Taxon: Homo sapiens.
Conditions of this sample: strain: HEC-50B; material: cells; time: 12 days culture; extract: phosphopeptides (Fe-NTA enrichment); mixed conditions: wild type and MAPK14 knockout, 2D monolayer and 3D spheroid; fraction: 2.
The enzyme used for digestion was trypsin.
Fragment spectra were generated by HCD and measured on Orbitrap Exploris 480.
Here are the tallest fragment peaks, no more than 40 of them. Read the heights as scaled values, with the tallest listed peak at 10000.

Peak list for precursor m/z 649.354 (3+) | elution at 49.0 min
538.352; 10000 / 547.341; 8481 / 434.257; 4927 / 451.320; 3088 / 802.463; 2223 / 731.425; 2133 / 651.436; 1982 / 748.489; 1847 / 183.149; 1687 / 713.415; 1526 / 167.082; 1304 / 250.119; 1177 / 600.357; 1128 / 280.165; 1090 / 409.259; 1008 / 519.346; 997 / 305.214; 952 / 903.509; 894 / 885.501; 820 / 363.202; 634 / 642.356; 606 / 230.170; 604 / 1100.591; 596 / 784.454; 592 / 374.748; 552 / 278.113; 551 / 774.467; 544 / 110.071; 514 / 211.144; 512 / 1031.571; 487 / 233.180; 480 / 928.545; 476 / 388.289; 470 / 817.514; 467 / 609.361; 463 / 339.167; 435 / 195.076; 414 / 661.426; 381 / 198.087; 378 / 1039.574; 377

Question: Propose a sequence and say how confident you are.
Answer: [TMTpro]-EIPSATQS[Phospho]PISK[TMTpro] [99%]

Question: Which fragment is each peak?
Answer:
538.352 → y2
547.341 → b2
434.257 → b1
451.320 → y1
802.463 → b5
731.425 → b4
651.436 → y3
748.489 → y4
183.149 → int IP-CO
713.415 → b4-H2O
409.259 → y5-H3PO4(2+)
519.346 → a2
305.214 → intact tag
903.509 → b6
885.501 → b6-H2O
1100.591 → b8-H3PO4
784.454 → b5-H2O
374.748 → y4(2+)
774.467 → a5
211.144 → int IP
1031.571 → b7
817.514 → y5-H3PO4